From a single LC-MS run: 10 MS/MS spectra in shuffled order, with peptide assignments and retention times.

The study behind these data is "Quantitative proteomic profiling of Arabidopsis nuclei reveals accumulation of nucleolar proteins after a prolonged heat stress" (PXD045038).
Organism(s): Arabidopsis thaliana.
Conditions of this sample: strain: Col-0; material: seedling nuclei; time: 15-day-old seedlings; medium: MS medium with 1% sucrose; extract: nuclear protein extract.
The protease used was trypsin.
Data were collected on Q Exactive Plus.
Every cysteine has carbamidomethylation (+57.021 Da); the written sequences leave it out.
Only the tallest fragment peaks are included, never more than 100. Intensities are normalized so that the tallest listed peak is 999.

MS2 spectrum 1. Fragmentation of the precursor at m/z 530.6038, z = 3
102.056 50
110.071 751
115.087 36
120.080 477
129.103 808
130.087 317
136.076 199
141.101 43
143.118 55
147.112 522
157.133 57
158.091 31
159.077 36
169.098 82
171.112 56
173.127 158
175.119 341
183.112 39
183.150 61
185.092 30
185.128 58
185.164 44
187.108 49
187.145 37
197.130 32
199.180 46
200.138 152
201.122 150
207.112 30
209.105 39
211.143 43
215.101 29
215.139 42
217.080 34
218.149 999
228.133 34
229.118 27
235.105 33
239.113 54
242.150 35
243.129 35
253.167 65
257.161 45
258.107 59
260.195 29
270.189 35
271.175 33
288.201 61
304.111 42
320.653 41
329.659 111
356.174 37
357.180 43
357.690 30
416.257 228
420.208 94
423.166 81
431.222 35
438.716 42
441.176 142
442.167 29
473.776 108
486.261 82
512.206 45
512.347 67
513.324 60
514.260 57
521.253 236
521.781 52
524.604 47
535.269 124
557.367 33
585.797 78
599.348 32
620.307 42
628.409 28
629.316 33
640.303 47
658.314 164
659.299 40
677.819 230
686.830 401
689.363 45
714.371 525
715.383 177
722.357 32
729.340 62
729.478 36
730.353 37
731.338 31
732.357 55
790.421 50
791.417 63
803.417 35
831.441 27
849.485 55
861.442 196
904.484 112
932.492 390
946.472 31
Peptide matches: {"LRSELDFAHTSDAK": "near certain, 99%"}
Fragment annotation:
mz,ion
218.149,y2
129.103,y1-H2O
110.071,imm H
714.371,b6
147.112,y1
120.080,imm F
686.830,b12(2+)
932.492,b8
130.087,y1-NH3
521.253,y5
677.819,b12-H2O(2+)
861.442,b7
658.314,y6
200.138,y2-H2O
201.122,y2-NH3
535.269,b9(2+)
904.484,a8
329.659,y6(2+)
420.208,y4
486.261,b4
585.797,b10(2+)
253.167,b2-NH3
729.340,y7
239.113,internal HT
102.056,imm E
640.303,y6-H2O
524.604,prec-H2O(3+)
620.307,b11-H2O(2+)
304.111,internal TSD
438.716,y8(2+)
320.653,y6-H2O(2+)
356.174,y7-H2O(2+)
730.353,y13-NH3(2+)
431.222,b7(2+)
270.189,b2
217.080,internal SE
629.316,b11(2+)
599.348,b5
722.357,b13(2+)
357.690,b6(2+)
229.118,internal LD
RT (min): 18.8

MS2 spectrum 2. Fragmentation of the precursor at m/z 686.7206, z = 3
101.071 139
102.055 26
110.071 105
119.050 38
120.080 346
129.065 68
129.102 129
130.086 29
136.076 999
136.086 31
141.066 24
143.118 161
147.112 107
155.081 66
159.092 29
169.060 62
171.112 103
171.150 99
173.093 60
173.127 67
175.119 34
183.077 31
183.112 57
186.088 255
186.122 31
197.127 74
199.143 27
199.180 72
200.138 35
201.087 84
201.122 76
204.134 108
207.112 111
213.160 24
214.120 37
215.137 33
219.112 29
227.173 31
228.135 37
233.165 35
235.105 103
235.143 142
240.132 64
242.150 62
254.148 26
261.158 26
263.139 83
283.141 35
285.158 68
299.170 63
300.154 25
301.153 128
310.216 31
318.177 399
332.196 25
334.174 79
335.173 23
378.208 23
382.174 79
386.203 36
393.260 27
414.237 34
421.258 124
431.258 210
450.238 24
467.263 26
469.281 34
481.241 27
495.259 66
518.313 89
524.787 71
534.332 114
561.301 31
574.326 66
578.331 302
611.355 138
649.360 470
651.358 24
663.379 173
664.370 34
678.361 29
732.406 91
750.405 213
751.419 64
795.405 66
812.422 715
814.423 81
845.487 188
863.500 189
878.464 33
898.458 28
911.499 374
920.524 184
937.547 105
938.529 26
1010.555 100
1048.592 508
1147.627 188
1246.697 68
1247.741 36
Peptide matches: {"AVLHIESLGQVVYAFINGK": "near certain, 99%"}
Fragment annotation:
mz,ion
136.076,imm Y
812.422,y7
1048.592,b10
649.360,y6
318.177,y3
911.499,y8
120.080,imm F
578.331,y5
186.088,internal GQ
750.405,b7
431.258,y4
863.500,b8
1147.627,b11
845.487,b8-H2O
920.524,b9
663.379,b6
143.118,a2
235.143,internal VY-CO
101.071,imm Q
129.102,y1-H2O
301.153,y3-NH3
421.258,b4
534.332,b5
207.112,internal YA-CO
204.134,y2
147.112,y1
110.071,imm H
171.112,b2
235.105,internal YA
1010.555,y9
171.150,internal VV-CO
732.406,b7-H2O
263.139,internal VY
382.174,internal YAF
334.174,internal VYA
201.122,internal SL
524.787,b10(2+)
1246.697,b12
173.127,internal SL-CO
574.326,b11(2+)
495.259,internal YAFI
795.405,y7-NH3
299.170,internal LGQ
183.112,internal SL-H2O
228.135,internal QV
386.203,internal SLGQ
233.165,internal FI-CO
200.138,internal QV-CO
414.237,y4-NH3
561.301,y5-NH3
186.122,y2-H2O
219.112,internal AF
130.086,y1-NH3
199.143,internal VV
481.241,internal VYAF
393.260,a4
102.055,imm E
261.158,internal FI
332.196,b6(2+)
213.160,internal VL
RT (min): 72.1

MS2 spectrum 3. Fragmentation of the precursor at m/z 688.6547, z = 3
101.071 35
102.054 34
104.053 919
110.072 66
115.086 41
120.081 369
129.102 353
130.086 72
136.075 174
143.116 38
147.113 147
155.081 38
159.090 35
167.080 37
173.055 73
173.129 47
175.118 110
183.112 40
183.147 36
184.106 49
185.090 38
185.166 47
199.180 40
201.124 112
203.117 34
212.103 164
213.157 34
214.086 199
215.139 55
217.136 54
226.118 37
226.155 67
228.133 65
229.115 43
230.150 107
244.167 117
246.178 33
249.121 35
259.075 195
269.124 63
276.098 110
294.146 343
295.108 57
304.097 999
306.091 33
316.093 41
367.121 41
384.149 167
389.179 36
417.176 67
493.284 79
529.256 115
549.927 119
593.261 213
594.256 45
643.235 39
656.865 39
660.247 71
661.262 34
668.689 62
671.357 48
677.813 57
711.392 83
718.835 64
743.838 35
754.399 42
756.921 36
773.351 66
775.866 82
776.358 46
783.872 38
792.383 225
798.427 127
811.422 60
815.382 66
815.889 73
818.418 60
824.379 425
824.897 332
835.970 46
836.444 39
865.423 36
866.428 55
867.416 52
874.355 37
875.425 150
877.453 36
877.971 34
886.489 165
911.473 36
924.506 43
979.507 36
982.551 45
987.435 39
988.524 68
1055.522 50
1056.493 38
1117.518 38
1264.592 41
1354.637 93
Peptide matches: {"DGMLPNGDFELGPKPSDM[Oxidation]K": "near certain, 99%"}
Fragment annotation:
mz,ion
304.097,b3
104.053,imm M
824.379,y15(2+)
120.081,imm F
129.102,y1-H2O
294.146,y2
792.383,y15-CH4SO(2+)
593.261,y5
384.149,internal PNGD
212.103,internal PN
875.425,y8
147.113,y1
276.098,a3
230.150,y2-CH4SO
775.866,y14(2+)
173.055,b2
815.889,y15-NH3(2+)
130.086,y1-NH3
988.524,y9
226.155,internal PK
417.176,b4
815.382,y15-H2O(2+)
718.835,y13(2+)
269.124,internal PNG
818.418,y7
184.106,internal PN-CO
776.358,b15-NH3(2+)
155.081,internal GP
185.090,internal PS
167.080,internal PS-H2O
102.054,imm E
RT (min): 37.4

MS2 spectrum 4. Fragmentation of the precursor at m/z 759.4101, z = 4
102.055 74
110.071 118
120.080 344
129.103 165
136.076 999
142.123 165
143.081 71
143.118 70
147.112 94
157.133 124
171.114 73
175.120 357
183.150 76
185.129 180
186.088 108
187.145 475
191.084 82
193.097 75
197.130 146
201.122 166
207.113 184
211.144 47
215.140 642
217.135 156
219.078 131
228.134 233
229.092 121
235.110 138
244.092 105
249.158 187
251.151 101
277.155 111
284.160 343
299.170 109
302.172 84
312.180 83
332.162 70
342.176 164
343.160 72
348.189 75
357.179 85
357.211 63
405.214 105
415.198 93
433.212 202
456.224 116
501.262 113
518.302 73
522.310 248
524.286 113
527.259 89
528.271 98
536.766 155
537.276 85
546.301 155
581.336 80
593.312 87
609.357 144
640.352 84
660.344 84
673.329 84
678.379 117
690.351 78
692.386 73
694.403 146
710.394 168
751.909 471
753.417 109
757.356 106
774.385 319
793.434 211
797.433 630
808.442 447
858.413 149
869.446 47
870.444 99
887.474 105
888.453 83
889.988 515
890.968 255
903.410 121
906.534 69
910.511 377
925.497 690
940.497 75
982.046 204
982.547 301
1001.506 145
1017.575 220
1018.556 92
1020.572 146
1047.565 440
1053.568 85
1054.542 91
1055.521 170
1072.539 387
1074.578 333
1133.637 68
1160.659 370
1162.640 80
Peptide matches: {"ITSMINNLNALAYLDQVLHISTSPLHR": "near certain, 99%"}
Fragment annotation:
mz,ion
136.076,imm Y
925.497,y16(2+)
215.140,b2
797.433,y7
889.988,y15(2+)
187.145,a2
751.909,y13(2+)
808.442,y14(2+)
1047.565,y9
1072.539,b10
910.511,y8
1160.659,y10
175.120,y1
284.160,b3-H2O
1074.578,y19(2+)
774.385,b7
982.547,y17(2+) iso1
522.310,y4
228.134,internal IN
1017.575,y18(2+)
982.046,y17(2+)
433.212,b4
249.158,internal YL-CO
207.113,internal AY-CO
185.129,internal AL
1055.521,b10-NH3
710.394,y6
201.122,internal IS
342.176,internal INN
546.301,b5
197.130,b2-H2O
694.403,y12(2+)
1001.506,b9
609.357,y5
235.110,internal AY
157.133,internal AL-CO
229.092,internal NN
110.071,imm H
456.224,internal NNLN
524.286,y9(2+)
277.155,internal YL
299.170,internal LNA
186.088,internal NA
757.356,b7-NH3
244.092,internal DQ
887.474,b8
251.151,internal LH
870.444,b8-NH3
415.198,b4-H2O
1054.542,b10-H2O
357.179,internal LDQ
660.344,b6
302.172,b3
312.180,y2
183.150,internal PL-CO
692.386,y6-H2O
518.302,a5
343.160,internal DQV
211.144,internal PL
869.446,b8-H2O
RT (min): 75.9

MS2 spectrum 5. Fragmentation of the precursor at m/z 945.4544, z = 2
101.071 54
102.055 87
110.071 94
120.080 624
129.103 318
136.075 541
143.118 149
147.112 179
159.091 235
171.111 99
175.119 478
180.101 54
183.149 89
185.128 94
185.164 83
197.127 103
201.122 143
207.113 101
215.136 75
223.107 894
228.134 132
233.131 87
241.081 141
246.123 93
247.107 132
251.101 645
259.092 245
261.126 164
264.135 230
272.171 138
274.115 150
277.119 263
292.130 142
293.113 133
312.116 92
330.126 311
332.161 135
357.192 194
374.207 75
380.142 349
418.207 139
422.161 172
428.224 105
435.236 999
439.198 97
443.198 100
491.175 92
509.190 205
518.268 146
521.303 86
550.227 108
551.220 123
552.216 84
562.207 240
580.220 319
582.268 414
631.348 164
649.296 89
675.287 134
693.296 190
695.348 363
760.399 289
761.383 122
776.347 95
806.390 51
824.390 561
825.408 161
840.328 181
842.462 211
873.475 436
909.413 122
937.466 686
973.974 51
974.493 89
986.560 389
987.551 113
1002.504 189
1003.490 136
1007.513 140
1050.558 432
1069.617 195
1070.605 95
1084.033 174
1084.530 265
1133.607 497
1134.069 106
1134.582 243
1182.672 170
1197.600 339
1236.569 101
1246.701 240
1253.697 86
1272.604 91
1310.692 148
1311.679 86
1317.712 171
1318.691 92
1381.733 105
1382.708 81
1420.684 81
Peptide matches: {"SYEEALM[Oxidation]ILELM[Oxidation]PYR": "near certain, 99%"}
Fragment annotation:
mz,ion
435.236,y3
223.107,a2
937.466,y7
251.101,b2
824.390,y6
136.075,imm Y
175.119,y1
873.475,y7-CH4SO
1050.558,y8
582.268,y4
986.560,y8-CH4SO
695.348,y5
380.142,b3
1197.600,y9
580.220,b5
330.126,internal EEA
760.399,y6-CH4SO
259.092,internal EE
562.207,b5-H2O
509.190,b4
693.296,b6
1002.504,b9-CH4SO
840.328,b7
1317.712,y11-CH4SO
631.348,y5-CH4SO
261.126,internal LM[Oxidation]
1310.692,y10
518.268,y4-CH4SO
241.081,internal EE-H2O
418.207,y3-NH3
332.161,internal ALM[Oxidation]
675.287,b6-H2O
293.113,internal YE
1381.733,y11
776.347,b7-CH4SO
185.128,internal AL
491.175,b4-H2O
312.116,internal EEA-H2O
102.055,imm E
233.131,internal LM[Oxidation]-CO
374.207,internal LM[Oxidation]I
806.390,y6-H2O
RT (min): 57.4

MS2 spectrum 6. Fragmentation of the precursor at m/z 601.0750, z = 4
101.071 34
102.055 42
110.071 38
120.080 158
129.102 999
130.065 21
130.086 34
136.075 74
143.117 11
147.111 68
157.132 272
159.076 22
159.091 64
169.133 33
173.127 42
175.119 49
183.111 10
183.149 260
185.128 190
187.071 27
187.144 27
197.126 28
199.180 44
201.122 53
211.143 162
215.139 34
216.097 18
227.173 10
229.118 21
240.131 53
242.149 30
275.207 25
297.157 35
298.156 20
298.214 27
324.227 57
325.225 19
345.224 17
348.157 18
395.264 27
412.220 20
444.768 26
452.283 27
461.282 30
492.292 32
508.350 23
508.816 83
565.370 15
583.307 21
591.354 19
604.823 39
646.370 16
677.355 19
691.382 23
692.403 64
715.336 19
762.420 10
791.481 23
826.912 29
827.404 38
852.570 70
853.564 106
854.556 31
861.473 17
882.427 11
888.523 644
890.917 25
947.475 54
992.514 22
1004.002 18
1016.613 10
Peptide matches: {"AILPILQAEEDERFVSEWKK": "near certain, 99%"}
Fragment annotation:
mz,ion
129.102,y1-H2O
157.132,a2
185.128,b2
120.080,imm F
147.111,y1
159.091,imm W
324.227,internal ILP
947.475,y15(2+)
102.055,imm E
604.823,y9(2+)
130.086,y1-NH3
101.071,imm Q
461.282,y3
826.912,y13(2+)
298.214,b3
395.264,b4
452.283,internal PILQ
275.207,y2
890.917,y14(2+)
508.350,b5
677.355,y5
1004.002,y16(2+)
882.427,y14-NH3(2+)
RT (min): 52.0

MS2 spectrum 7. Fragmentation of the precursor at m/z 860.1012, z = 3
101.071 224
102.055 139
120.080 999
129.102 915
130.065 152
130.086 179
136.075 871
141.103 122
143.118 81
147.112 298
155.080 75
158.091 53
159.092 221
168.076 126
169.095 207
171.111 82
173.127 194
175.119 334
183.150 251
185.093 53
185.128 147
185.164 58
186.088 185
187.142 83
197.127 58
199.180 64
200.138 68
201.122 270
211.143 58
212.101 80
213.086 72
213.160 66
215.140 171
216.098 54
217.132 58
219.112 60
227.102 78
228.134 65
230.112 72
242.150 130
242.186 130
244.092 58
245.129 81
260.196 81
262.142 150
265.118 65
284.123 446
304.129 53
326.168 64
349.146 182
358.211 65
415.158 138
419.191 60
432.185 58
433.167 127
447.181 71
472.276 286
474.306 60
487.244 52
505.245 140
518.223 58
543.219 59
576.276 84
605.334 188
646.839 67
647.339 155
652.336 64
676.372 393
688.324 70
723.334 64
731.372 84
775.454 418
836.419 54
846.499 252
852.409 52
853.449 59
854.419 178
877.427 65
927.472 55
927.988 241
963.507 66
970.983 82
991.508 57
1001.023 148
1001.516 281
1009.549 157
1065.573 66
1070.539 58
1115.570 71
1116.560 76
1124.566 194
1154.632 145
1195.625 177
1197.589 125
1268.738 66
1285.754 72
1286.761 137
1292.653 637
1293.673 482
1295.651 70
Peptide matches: {"QGYTQFGGLRPFGVSFLFAGWDK": "near certain, 99%"}
Fragment annotation:
mz,ion
120.080,imm F
129.102,y1-H2O
136.075,imm Y
147.112,y1
1001.516,y18(2+) iso1
101.071,a1
159.092,imm W
186.088,b2
349.146,b3
130.086,y1-NH3
854.419,prec-NH3(3+)
262.142,y2
1001.023,y18(2+)
505.245,y4
433.167,b4-NH3
168.076,b2-H2O
576.276,y5
1115.570,y20(2+)
228.134,internal GGL
723.334,y6
432.185,b4-H2O
1070.539,y9
927.472,y17(2+)
216.098,y3-NH3(2+)
836.419,y7
158.091,a2
RT (min): 70.3

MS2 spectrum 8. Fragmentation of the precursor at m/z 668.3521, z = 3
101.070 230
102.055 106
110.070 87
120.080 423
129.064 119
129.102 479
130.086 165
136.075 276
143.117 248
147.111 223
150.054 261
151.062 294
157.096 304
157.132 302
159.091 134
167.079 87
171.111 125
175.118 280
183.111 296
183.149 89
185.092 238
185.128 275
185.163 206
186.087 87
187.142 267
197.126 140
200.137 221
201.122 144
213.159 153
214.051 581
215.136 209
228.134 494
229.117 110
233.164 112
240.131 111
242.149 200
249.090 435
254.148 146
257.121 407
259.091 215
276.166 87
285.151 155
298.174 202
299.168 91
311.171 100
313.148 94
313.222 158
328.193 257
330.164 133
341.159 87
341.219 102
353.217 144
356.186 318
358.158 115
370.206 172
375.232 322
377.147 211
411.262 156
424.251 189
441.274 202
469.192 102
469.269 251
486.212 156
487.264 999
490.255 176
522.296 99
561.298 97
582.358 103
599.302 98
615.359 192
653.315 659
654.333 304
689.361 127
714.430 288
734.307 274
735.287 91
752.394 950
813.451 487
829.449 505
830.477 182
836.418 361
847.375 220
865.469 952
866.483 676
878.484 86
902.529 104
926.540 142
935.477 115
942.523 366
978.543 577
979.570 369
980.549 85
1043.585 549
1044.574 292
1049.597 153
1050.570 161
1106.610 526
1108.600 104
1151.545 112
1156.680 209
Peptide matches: {"TM[Oxidation]QVEEILTIDVKPGWK": "near certain, 99%"}
Fragment annotation:
mz,ion
487.264,y4
1043.585,y9
829.449,y7
129.102,y1-H2O
249.090,b2
942.523,y8
714.430,y6
734.307,b6
185.092,b2-CH4SO
101.070,imm Q
147.111,y1
847.375,b7
377.147,b3
1156.680,y10
615.359,y5
130.086,y1-NH3
159.091,imm W
102.055,imm E
522.296,y9(2+)
313.148,b3-CH4SO
RT (min): 45.9

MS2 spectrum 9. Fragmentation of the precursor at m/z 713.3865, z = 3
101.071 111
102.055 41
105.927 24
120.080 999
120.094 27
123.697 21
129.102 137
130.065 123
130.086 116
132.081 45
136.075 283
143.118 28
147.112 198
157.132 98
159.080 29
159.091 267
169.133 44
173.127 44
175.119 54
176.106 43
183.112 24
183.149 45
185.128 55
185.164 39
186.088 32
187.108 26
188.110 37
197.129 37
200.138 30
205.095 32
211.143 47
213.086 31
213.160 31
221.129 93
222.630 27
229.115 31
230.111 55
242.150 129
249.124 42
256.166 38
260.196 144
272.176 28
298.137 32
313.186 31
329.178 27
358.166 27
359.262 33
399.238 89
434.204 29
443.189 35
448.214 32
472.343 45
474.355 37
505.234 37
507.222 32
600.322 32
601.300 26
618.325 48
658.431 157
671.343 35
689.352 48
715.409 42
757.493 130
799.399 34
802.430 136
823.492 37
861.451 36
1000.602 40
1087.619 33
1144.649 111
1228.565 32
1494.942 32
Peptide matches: {"FTNAALTQFGSGWVWLVLK": "near certain, 99%"}
Fragment annotation:
mz,ion
120.080,imm F
159.091,imm W
147.112,y1
658.431,y5
260.196,y2
129.102,y1-H2O
757.493,y6
130.086,y1-NH3
101.071,imm Q
1144.649,y10
157.132,internal AL-CO
221.129,a2
399.238,internal VWL
230.111,internal TQ
185.128,internal AL
618.325,b6
472.343,y4
249.124,b2
1000.602,y8
185.164,internal LV-CO
256.166,internal AAL
505.234,b5
359.262,y3
1087.619,y9
186.088,internal NA
600.322,b6-H2O
205.095,internal FG
213.160,internal LV
434.204,b4
601.300,b6-NH3
RT (min): 78.1

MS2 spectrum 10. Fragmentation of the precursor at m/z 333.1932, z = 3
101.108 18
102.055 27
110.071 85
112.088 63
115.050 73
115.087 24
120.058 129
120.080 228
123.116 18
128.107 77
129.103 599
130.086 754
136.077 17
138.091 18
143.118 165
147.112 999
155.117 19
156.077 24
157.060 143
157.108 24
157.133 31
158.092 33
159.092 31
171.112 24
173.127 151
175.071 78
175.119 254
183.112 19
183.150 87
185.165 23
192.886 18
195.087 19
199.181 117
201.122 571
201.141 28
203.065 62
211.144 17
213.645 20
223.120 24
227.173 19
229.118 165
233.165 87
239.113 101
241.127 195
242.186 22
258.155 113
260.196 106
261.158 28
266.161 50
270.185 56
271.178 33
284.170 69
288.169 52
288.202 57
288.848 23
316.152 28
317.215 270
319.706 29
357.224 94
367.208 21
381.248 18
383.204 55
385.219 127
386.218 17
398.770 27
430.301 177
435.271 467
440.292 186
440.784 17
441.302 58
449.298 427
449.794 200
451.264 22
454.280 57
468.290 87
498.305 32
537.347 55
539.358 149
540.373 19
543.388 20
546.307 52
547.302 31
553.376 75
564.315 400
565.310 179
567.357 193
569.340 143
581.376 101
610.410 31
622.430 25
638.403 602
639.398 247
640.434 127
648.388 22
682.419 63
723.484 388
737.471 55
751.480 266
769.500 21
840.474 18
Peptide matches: {"SDILAITHK": "near certain, 99%"}
Fragment annotation:
mz,ion
147.112,y1
130.086,y1-NH3
129.103,y1-H2O
569.340,y5
385.219,y3
110.071,imm H
175.071,a2
284.170,y2
682.419,y6
203.065,b2
266.161,y2-H2O
498.305,y4
316.152,b3
367.208,y3-H2O
101.108,imm K
Likely also present: VTRPILGIK, 3+, precursor 332.89. Ions: b2 201.122, y2 260.196, y3 317.215, b3 357.224, y4 430.301, b4 454.280, y5 543.388, b5 567.357, y6 640.434
RT (min): 21.8